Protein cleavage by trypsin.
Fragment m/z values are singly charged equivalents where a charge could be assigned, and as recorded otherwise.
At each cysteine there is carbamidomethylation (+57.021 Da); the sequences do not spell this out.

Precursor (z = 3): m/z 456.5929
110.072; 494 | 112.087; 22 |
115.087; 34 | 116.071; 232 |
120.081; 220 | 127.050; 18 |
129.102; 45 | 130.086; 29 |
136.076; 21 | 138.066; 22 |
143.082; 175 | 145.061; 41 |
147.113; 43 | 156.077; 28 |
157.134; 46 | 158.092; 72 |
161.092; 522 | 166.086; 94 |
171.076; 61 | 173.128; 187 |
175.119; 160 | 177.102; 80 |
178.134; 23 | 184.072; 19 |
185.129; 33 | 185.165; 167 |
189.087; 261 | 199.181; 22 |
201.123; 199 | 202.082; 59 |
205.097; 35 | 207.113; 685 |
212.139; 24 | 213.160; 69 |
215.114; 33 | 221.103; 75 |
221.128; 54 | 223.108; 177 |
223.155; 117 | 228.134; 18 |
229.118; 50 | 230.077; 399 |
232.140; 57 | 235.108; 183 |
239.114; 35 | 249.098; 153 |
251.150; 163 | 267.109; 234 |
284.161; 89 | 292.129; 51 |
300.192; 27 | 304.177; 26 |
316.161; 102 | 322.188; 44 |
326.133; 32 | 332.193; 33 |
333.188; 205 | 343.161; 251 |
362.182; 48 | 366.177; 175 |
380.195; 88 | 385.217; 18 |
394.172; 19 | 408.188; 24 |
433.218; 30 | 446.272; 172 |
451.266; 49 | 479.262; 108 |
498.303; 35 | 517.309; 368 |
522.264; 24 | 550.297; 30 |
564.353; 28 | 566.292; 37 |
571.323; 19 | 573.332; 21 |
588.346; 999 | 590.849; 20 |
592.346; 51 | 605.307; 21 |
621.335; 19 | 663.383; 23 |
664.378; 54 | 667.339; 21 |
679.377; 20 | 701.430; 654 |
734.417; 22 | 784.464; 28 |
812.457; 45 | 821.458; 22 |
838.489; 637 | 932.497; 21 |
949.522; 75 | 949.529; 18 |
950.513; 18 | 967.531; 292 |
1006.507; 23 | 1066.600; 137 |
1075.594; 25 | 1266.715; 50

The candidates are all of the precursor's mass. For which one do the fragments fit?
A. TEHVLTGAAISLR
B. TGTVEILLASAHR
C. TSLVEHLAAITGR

TSLVEHLAAITGR, listed as C. Looking at matched b and y ions, we get 2 for A, 2 for B and 13 for C.

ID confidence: firm
Fragment annotation:
* 110.072 = immonium H
* 112.087 = immonium R-NH3
* 115.087 = internal-AA-CO
* 143.082 = internal-AA
* 157.134 = internal-LA-CO
* 158.092 = y1-NH3+
* 161.092 = a2+
* 171.076 = b2-H2O+
* 173.128 = internal-SL-CO
* 175.119 = y1+
* 185.129 = internal-LA
* 185.165 = internal-LV-CO
* 189.087 = b2+
* 201.123 = internal-SL
* 213.160 = internal-LV
* 215.114 = y2-NH3+
* 223.155 = internal-HL-CO
* 229.118 = internal-VE
* 232.140 = y2+
* 239.114 = internal-EH-CO
* 249.098 = internal-EH-H2O
* 251.150 = internal-HL
* 267.109 = internal-EH
* 284.161 = b3-H2O+
* 300.192 = internal-SLV
* 316.161 = y3-NH3+
* 322.188 = internal-HLA
* 333.188 = y3+
* 362.182 = internal-EHL-H2O
* 366.177 = internal-VEH
* 380.195 = internal-EHL
* 446.272 = y4+
* 479.262 = internal-LVEH
* 517.309 = y5+
* 571.323 = y6-NH3+
* 588.346 = y6+
* 667.339 = b6+
* 701.430 = y7+
* 821.458 = y8-NH3+
* 838.489 = y8+
* 949.522 = y9-H2O+
* 950.513 = y9-NH3+
* 967.531 = y9+
* 1066.600 = y10+
* 1266.715 = y12+